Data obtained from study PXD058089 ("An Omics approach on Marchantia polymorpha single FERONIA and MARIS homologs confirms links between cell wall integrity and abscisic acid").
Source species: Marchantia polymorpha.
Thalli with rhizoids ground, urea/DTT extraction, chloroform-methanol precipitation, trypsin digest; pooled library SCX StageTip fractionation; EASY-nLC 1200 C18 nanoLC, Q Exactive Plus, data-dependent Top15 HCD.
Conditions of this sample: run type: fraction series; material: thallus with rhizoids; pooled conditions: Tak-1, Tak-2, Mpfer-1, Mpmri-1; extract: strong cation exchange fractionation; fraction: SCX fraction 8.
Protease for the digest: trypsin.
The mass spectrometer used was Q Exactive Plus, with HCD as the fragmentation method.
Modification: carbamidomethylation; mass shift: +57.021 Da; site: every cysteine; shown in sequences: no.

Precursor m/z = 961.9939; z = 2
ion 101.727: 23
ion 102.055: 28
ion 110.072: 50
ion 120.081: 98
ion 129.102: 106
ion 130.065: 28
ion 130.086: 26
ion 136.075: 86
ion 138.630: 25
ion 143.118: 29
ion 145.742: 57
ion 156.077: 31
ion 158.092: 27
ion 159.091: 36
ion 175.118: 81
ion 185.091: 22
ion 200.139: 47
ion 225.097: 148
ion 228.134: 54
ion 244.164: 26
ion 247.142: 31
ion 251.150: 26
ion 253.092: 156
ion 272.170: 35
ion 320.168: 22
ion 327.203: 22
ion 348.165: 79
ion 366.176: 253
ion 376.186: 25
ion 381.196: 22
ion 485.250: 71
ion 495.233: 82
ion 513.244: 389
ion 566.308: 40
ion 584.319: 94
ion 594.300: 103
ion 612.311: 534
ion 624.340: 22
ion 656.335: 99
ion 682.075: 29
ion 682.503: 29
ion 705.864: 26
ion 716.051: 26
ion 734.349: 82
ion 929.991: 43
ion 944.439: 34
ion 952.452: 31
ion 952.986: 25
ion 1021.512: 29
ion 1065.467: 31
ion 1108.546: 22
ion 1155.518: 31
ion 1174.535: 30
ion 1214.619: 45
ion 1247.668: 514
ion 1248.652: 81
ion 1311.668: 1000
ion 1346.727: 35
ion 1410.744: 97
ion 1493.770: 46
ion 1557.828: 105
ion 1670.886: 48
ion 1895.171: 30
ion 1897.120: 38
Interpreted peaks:
102.055  imm. E
110.072  imm. H
120.081  imm. F
158.092  y1-NH3
175.118  y1
200.139  internal NI-CO
225.097  a2
228.134  internal NI
247.142  internal FV
251.150  internal HL
253.092  b2
327.203  internal VNI
348.165  b3-H2O
366.176  b3
485.250  a4
495.233  b4-H2O
513.244  b4
584.319  a5
594.300  b5-H2O
612.311  b5
624.340  y12-CH4SO(2+)
656.335  y12(2+)
734.349  y6
929.991  precursor-CH4SO(2+)
944.439  y8-NH3
952.986  precursor-H2O(2+)
1214.619  y11
1247.668  y12-CH4SO
1311.668  y12
1410.744  y13
1670.886  y15
Best match: N[Deamidated]HLFVPGPVNIPESVM[Oxidation]R
How sure: 0.85
Mods: deamidation on N1 and oxidation on M16
Elemental formula: C86H135N23O25S
Mass error: +0.6 ppm
Share of listed intensity explained: 78%
Bond coverage: 7 of 16